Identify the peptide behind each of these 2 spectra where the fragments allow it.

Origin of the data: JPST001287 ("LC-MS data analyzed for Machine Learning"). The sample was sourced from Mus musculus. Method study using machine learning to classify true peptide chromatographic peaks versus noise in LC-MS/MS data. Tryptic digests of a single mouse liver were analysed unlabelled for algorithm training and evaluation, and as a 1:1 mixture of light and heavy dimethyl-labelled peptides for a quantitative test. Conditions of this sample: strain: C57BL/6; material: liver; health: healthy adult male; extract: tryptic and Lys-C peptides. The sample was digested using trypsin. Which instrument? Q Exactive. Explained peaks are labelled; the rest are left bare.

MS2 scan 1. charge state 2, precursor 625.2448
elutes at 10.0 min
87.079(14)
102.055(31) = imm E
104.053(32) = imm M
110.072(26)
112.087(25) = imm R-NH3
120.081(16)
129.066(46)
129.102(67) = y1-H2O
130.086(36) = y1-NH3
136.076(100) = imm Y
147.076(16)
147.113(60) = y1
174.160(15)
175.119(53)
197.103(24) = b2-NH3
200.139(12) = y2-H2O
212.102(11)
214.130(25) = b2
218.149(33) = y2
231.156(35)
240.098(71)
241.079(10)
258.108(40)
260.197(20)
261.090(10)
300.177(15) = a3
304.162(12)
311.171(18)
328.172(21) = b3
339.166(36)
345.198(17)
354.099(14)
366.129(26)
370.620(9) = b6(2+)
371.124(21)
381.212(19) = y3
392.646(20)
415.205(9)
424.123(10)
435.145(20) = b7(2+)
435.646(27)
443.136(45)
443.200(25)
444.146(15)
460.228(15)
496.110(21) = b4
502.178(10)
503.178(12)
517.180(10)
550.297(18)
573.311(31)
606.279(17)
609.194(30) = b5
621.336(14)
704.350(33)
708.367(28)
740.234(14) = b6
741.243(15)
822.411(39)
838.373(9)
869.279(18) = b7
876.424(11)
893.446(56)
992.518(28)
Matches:
1) GRNDLMEYAK and an iron(III) ion in place of three protons (+52.911 Da), position not fixed by the fragments (strong)

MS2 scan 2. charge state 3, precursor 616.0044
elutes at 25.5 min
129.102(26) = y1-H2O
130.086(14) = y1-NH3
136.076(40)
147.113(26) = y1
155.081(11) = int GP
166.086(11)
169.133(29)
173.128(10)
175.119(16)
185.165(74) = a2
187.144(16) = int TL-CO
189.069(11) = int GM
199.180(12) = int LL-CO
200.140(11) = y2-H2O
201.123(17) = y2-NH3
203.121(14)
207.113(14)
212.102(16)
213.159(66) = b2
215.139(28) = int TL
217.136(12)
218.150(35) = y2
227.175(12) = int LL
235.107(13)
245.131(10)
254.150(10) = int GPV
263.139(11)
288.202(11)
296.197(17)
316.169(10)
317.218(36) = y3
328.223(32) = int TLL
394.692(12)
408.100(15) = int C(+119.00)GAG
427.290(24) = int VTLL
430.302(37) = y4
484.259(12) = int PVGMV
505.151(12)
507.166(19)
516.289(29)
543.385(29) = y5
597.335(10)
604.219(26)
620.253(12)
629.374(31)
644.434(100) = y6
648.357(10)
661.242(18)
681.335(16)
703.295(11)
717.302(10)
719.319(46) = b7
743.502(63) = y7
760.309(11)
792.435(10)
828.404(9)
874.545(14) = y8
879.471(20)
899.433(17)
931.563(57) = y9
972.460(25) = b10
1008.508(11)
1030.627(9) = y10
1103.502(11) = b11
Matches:
1) VLVC(+119.00)GAGPVGMVTLLVAK (moderate)